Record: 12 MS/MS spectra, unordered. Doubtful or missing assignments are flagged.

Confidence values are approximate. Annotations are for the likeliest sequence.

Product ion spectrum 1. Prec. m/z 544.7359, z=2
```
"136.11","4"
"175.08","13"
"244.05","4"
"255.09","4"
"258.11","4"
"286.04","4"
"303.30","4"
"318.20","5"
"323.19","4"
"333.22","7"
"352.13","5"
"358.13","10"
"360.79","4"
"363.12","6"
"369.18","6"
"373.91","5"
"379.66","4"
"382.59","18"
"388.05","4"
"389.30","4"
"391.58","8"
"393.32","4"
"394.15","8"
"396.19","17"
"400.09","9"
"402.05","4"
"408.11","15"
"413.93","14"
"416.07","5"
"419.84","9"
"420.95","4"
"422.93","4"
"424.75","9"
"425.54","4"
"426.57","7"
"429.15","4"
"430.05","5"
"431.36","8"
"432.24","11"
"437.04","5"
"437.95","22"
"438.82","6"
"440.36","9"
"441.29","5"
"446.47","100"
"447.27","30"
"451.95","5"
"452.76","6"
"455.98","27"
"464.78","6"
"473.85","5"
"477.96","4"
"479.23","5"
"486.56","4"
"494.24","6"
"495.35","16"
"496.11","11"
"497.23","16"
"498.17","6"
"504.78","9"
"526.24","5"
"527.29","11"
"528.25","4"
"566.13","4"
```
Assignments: no ion series assigned
Interpretation: no reliable match

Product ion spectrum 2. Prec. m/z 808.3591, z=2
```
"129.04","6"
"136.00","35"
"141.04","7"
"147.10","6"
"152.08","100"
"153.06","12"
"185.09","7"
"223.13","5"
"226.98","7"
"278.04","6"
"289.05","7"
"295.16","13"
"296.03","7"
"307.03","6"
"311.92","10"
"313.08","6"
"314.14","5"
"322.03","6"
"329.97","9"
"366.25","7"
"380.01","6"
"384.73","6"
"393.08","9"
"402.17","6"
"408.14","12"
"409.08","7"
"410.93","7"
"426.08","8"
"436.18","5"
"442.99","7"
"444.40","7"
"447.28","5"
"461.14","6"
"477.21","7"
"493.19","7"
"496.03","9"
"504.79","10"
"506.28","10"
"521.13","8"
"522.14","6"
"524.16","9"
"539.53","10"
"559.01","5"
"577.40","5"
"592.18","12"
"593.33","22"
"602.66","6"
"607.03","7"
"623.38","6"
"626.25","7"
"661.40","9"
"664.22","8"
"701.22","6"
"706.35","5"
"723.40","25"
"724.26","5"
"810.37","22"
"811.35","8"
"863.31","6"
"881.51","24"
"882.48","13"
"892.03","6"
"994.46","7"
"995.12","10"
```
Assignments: 147.10 y1 | 289.05 y3 | 402.17 y4 | 539.53 y5 | 626.25 y6 | 723.40 y7 | 810.37 y8 | 881.51 y9 | 994.46 y10 | 129.04 y1-H2O | 706.35 y7-NH3 | 410.93 b4-H3PO4 | 524.16 b5-H3PO4 | 226.98 a2 | 724.26 y7 iso1 | 811.35 y8 iso1 | 882.48 y9 iso1
Interpretation: S(+79.97)SSS(+79.97)LLASPSHIAAK
Confidence in the match: very weak, 35%
Competing matches: S(+79.97)SS(+79.97)SLLASPSHIAAK (very weak, 20%); S(+79.97)S(+79.97)SSLLASPSHIAAK (very weak, 15%); SSS(+79.97)S(+79.97)LLASPSHIAAK (very weak, 10%)
These differ only in where the modification sits.

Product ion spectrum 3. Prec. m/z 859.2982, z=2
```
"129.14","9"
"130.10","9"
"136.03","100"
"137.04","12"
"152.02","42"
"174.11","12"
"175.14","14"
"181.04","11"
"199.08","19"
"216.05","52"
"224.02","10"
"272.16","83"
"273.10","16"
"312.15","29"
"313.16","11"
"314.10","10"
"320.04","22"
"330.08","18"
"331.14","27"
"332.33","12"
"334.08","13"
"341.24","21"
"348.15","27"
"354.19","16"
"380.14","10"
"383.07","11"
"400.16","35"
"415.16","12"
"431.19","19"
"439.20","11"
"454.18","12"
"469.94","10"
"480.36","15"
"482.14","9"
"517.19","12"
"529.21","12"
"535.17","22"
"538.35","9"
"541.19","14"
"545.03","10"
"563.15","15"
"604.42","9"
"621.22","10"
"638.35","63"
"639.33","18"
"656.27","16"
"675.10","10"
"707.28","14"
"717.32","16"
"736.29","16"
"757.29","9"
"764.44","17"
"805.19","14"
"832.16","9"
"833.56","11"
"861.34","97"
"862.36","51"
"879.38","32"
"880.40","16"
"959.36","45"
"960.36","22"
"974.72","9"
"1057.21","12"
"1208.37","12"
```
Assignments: 175.14 y1 | 272.16 y2 | 439.20 y3 | 736.29 y6 | 960.36 y8 | 529.21 y9++ | 216.05 b2 | 331.14 b3 | 341.24 y3-H3PO4 | 454.18 y4-H3PO4 | 638.35 y6-H3PO4 | 959.36 y9-H3PO4 | 199.08 b2-NH3 | 400.16 b4-H3PO4 | 563.15 b5-H3PO4 | 717.32 b7-H3PO4 | 136.03 immonium Y
Interpretation: SQDS(+79.97)YPGS(+79.97)PSLS(+79.97)PR
Confidence in the match: very strong, 99%
Competing matches: n/a
Backbone bonds with an ion: 8 of 13

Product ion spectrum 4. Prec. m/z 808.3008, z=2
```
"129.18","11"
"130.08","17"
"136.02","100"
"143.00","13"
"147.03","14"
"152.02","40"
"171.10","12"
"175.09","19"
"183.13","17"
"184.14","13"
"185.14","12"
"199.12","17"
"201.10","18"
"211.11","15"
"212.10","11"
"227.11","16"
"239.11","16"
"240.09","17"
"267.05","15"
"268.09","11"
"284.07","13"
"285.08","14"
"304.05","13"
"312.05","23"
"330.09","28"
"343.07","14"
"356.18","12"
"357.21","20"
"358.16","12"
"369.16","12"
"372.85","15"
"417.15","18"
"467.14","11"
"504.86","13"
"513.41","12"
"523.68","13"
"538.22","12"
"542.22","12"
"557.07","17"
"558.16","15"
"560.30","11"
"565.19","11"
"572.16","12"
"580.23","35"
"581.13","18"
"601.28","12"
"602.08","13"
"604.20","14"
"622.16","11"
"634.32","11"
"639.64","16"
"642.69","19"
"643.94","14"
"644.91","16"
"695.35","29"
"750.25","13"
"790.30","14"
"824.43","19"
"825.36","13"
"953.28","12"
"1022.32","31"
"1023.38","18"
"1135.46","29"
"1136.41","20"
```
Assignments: 175.09 y1 | 304.05 y2 | 417.15 y3 | 580.23 y4 | 695.35 y5 | 824.43 y6 | 953.28 y7 | 1022.32 y8-H3PO4 | 1135.46 y9-H3PO4 | 285.08 b3-H3PO4 | 565.19 b5-H3PO4 | 136.02 immonium Y | 581.13 y4 iso1 | 1023.38 y8-H3PO4 iso1 | 1136.41 y9-H3PO4 iso1
Interpretation: NS(+79.97)TLS(+79.97)EEDYIER
Confidence in the match: moderate, 70%
Competing matches: NST(+79.97)LS(+79.97)EEDYIER (very weak, 25%)
These differ only in where the modification sits.

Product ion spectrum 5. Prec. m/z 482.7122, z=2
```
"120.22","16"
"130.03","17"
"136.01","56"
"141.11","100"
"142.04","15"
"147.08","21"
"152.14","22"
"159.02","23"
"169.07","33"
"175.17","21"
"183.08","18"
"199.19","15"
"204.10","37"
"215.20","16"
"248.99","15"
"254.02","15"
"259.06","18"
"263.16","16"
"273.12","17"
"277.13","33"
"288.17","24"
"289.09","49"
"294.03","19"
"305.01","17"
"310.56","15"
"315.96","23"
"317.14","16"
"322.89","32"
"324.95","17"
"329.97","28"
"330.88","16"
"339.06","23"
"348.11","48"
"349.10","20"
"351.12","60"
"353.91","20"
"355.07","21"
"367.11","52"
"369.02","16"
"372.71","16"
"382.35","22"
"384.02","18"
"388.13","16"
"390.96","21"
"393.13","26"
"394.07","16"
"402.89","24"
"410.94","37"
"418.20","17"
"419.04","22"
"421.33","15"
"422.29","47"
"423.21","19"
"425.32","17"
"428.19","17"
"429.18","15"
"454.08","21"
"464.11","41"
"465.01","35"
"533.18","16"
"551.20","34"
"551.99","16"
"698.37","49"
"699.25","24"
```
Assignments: 147.08 y1 | 204.10 y2 | 351.12 y3 | 422.29 y4 | 551.20 y5 | 698.37 y6 | 130.03 y1-NH3 | 169.07 b2-H3PO4 | 248.99 b2-H2O | 120.22 immonium F | 699.25 y6 iso1
Interpretation: S(+79.97)VFEAFGK
Confidence in the match: very strong, 99%
Competing matches: n/a
Backbone bonds with an ion: 6 of 7

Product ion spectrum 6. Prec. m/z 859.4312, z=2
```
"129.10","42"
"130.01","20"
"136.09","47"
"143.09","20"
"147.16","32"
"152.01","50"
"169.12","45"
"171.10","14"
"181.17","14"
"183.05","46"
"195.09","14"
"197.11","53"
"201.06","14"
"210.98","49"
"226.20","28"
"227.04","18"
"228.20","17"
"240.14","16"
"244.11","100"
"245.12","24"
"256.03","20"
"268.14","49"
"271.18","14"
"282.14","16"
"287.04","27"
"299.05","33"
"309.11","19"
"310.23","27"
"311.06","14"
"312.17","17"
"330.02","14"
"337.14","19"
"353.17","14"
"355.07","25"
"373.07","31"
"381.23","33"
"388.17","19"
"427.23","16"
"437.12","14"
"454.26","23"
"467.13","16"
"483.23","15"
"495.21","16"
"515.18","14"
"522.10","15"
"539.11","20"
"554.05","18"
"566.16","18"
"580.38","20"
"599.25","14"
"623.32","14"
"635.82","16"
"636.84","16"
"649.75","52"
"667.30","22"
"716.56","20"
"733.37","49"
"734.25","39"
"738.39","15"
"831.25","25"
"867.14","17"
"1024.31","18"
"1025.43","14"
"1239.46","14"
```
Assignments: 147.16 y1 | 244.11 y2 | 454.26 y4 | 210.98 b2 | 310.23 b3 | 381.23 b4 | 667.30 b7 | 129.10 y1-H2O | 226.20 y2-H2O | 580.38 y6-H3PO4 | 738.39 y8-H3PO4 | 183.05 a2 | 282.14 a3 | 353.17 a4
Interpretation: LPVASQASQGTGS(+79.97)PIPK
Confidence in the match: moderate, 80%
Competing matches: LPVASQASQGT(+79.97)GSPIPK (very weak, 10%); LPVASQAS(+79.97)QGTGSPIPK (very weak, 5%)
These differ only in where the modification sits.

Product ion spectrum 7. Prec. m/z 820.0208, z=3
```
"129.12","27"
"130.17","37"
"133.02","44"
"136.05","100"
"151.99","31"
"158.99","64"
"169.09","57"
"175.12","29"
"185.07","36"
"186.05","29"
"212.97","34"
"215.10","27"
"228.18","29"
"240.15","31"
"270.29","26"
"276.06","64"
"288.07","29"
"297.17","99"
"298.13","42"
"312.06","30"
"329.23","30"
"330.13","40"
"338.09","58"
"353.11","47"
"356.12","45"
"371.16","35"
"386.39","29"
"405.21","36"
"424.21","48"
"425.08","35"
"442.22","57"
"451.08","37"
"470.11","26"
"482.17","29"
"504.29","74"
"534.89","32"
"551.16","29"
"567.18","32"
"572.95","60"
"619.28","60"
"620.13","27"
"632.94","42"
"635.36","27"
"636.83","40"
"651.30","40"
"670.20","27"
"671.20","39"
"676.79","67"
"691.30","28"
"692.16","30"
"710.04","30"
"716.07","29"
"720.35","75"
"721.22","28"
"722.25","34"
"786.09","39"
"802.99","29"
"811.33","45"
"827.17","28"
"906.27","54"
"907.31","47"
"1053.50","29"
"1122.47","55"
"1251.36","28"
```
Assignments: no ion series assigned
Interpretation: no reliable match

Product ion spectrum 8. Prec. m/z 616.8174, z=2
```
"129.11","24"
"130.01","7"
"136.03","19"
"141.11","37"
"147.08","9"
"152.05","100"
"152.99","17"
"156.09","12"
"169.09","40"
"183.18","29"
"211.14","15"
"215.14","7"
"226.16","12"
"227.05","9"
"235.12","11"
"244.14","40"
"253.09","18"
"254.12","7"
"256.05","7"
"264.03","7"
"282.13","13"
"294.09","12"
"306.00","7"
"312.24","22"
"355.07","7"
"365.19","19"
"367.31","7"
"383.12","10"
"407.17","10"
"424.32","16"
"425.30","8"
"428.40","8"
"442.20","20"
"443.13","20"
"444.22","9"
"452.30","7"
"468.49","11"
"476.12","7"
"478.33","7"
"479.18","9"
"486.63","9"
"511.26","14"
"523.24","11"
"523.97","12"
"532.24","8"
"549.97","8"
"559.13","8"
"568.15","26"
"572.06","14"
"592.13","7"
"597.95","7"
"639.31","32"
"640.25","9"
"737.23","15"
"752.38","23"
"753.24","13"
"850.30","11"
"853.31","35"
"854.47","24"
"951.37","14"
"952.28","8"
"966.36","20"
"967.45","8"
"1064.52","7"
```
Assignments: 147.08 y1 | 244.14 y2 | 442.20 y4 | 737.23 y7 | 850.30 y8 | 951.37 y9 | 476.12 y9++ | 1064.52 y10 | 169.09 b2 | 282.13 b3 | 383.12 b4 | 129.11 y1-H2O | 226.16 y2-H2O | 511.26 y5-H3PO4 | 592.13 y5-NH3 | 639.31 y7-H3PO4 | 752.38 y8-H3PO4 | 853.31 y9-H3PO4 | 532.24 y11-H3PO4++ | 264.03 b3-H2O | 365.19 b4-H2O | 478.33 b5-H2O | 141.11 a2 | 355.07 a4 | 640.25 y7-H3PO4 iso1 | 753.24 y8-H3PO4 iso1 | 854.47 y9-H3PO4 iso1 | 952.28 y9 iso1
Interpretation: APLTLAGS(+79.97)PTPK
Confidence in the match: strong, 85%
Competing matches: APLTLAGSPT(+79.97)PK (very weak, 10%)
These differ only in where the modification sits.
Backbone bonds with an ion: 7 of 11

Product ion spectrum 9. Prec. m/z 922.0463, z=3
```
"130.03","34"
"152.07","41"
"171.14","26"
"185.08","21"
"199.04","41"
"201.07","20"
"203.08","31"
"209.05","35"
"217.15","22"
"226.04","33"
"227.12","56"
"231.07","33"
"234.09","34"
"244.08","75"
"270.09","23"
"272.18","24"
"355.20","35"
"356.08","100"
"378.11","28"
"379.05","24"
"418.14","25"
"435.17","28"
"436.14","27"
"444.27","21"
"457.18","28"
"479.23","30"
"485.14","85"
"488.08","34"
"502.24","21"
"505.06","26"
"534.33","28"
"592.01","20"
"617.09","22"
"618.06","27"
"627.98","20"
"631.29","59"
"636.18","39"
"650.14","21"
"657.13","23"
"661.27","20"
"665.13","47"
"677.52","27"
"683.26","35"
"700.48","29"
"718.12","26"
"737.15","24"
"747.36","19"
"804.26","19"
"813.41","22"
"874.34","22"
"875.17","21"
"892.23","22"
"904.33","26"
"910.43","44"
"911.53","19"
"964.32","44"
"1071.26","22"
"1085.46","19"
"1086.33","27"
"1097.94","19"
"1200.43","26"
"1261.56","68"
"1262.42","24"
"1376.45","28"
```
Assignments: 234.09 y2 | 435.17 y4 | 534.33 y5 | 505.06 y9++ | 677.52 y12++ | 231.07 b2 | 874.34 b7 | 217.15 y2-NH3 | 418.14 y4-NH3 | 700.48 y7-H3PO4 | 813.41 y8-H3PO4 | 910.43 y9-H3PO4 | 457.18 b4-H2O | 479.23 b8-H3PO4++ | 1085.46 b9-H3PO4 | 657.13 b11-H3PO4++ | 203.08 a2 | 631.29 y6 or b5
Interpretation: TEEDRENT(+79.97)QIDDTEPLS(+79.97)PVSNSK
Confidence in the match: strong, 85%
Competing matches: TEEDRENTQIDDT(+79.97)EPLS(+79.97)PVSNSK (very weak, 10%)
These differ only in where the modification sits.
Backbone bonds with an ion: 7 of 22

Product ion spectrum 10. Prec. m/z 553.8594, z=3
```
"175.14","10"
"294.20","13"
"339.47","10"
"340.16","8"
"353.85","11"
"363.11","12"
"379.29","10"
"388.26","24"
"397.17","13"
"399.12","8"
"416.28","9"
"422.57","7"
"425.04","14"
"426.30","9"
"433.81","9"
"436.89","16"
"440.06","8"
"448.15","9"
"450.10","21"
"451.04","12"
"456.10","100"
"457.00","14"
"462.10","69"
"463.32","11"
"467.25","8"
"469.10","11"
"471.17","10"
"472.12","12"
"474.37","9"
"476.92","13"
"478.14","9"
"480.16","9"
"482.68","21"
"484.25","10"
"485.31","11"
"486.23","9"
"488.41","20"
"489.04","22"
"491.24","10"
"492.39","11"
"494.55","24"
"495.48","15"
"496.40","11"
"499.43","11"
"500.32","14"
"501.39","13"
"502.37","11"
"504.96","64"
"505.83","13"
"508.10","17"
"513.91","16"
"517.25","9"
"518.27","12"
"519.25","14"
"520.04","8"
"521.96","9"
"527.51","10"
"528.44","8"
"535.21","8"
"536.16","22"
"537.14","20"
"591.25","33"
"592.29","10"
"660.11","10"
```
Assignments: 175.14 y1 | 591.25 y5 | 448.15 y7++ | 294.20 b2 | 462.10 b10+++ | 500.32 b4-H3PO4 | 363.11 y3 or b3-H3PO4 | 592.29 y5 iso1
Interpretation: RHS(+79.97)HS(+79.97)HS(+79.97)PMSTR
Confidence in the match: very strong, 98%
Competing matches: n/a
Backbone bonds with an ion: 5 of 11

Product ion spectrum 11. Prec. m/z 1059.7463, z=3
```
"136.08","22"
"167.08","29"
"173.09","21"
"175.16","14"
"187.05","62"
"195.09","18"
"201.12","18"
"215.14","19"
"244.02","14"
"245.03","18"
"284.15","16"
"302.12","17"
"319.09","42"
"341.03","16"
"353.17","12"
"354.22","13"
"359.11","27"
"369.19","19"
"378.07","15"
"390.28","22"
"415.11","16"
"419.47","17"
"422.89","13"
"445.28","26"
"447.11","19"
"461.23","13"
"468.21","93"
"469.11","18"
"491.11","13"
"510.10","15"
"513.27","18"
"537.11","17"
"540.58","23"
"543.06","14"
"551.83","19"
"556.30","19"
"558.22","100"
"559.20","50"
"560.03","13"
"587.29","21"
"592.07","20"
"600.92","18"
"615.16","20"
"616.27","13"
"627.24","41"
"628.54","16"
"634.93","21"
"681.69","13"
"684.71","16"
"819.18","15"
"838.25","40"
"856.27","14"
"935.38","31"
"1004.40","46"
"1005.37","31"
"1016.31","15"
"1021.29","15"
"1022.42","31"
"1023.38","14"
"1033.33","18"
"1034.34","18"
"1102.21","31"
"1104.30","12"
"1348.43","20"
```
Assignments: no ion series assigned
Interpretation: none found

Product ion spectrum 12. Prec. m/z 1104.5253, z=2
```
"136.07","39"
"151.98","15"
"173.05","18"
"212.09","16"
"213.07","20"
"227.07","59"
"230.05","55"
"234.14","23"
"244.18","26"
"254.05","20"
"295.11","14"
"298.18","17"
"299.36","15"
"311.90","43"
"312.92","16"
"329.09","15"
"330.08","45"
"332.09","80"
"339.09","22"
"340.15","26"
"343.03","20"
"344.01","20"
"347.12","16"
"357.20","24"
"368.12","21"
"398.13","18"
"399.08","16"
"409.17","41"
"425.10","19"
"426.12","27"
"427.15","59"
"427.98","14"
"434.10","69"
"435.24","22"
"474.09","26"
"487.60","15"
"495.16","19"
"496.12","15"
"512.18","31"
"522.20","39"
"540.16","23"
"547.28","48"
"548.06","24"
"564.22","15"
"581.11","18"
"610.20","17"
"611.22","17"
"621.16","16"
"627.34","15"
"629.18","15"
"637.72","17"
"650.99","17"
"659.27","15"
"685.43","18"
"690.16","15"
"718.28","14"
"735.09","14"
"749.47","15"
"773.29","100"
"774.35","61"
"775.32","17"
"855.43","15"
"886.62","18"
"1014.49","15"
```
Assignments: 234.14 y2 | 347.12 y3 | 434.10 y4 | 547.28 y5 | 773.29 y7 | 1014.49 y9 | 173.05 b2 | 340.15 b3 | 329.09 y3-H2O | 659.27 y6-NH3 | 339.09 b4-H3PO4 | 426.12 b5-H3PO4 | 540.16 b6-H3PO4 | 621.16 b6-NH3 | 735.09 b7-NH3 | 311.90 a3 | 409.17 a4 | 610.20 a6 | 886.62 y8 or y16++ | 435.24 y4 iso1 | 774.35 y7 iso1
Interpretation: ATS(+79.97)PSNNVDEVQIPEISLSK
Confidence in the match: moderate, 65%
Competing matches: ATSPS(+79.97)NNVDEVQIPEISLSK (very weak, 30%)
These differ only in where the modification sits.

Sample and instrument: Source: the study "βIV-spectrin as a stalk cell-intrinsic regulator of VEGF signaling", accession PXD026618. Organism: Mus musculus. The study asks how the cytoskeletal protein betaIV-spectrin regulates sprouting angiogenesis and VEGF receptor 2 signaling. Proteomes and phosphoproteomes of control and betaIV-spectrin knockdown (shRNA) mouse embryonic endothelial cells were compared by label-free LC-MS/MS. Data were collected on Orbitrap Fusion Lumos. Fragments were measured at unit resolution, so match them within 0.5 m/z.